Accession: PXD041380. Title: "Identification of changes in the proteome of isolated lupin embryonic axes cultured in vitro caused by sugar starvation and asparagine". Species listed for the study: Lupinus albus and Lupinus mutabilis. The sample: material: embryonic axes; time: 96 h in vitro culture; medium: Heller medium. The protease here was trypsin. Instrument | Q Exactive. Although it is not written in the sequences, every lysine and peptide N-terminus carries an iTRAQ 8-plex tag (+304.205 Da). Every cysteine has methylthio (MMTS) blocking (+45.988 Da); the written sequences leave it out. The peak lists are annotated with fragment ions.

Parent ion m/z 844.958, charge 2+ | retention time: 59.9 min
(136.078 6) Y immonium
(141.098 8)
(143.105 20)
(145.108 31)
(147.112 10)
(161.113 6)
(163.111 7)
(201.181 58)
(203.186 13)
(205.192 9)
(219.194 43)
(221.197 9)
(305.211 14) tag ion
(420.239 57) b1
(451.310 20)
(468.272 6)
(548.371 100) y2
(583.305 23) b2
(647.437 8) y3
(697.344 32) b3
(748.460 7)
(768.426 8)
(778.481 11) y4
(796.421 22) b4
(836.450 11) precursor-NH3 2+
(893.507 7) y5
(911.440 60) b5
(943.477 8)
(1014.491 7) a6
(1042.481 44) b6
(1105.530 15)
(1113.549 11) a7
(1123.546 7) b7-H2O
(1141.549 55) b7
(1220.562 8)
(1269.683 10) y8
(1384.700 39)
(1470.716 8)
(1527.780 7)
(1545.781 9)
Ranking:
  DYNVDMVPK | 99%
Chemical formula: C61[13C]14H121N17[15N]2O22S
Matched intensity: 58%
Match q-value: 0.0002
Precursor neutral mass: 1687.901 Da